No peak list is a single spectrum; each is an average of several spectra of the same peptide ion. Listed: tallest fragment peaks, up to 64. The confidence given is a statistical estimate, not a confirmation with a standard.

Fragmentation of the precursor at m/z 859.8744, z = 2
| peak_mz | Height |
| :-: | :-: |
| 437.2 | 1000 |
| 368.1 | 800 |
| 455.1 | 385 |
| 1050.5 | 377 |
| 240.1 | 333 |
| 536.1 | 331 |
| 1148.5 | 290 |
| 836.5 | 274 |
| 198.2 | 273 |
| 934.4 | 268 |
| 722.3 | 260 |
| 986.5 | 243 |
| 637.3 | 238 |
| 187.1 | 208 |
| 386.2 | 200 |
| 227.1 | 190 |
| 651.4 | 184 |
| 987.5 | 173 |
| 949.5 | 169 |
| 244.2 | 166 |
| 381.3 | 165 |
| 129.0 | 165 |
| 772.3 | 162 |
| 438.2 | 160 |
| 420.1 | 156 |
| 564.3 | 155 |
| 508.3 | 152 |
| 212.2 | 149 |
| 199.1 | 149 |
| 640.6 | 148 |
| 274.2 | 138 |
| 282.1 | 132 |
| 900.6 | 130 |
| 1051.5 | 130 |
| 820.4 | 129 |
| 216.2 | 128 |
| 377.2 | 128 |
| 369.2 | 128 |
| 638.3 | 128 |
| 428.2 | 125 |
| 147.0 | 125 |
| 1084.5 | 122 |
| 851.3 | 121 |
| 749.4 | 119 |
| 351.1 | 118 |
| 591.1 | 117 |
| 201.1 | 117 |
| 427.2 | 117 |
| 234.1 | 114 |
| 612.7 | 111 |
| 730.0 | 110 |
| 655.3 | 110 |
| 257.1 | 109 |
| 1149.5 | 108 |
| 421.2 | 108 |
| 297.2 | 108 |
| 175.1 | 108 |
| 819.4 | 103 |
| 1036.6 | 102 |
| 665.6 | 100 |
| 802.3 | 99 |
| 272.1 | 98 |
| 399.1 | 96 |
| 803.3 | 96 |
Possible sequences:
1. QQQSVTLNASNS[+79.9663]M[+15.9949]SK (favoured, 75%)
2. QQQSVTLNAS[+79.9663]NSM[+15.9949]SK (outside chance, 20%)
Fragment annotation, assuming the first: 147.0 [y1], 216.2 [y2-H2O], 234.1 [y2], 240.1 [b2-NH3], 257.1 [b2], 368.1 [b3-NH3], 369.2 [b3-NH3 M+1], 381.3 [y3], 455.1 [b4-NH3], 564.3 [y5-H3PO4], 651.4 [y6-H3PO4], 655.3 [b6-NH3], 722.3 [y7-H3PO4], 749.4 [y6], 802.3 [y7-H2O], 820.4 [y7], 836.5 [y8-H3PO4], 934.4 [y8], 949.5 [y9-H3PO4], 1050.5 [y10-H3PO4], 1051.5 [y10-H3PO4 M+1], 1148.5 [y10]

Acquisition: Derived from Zea mays. Ion dissociation was performed by HCD. The fragment scans are low resolution (about ±0.5 m/z).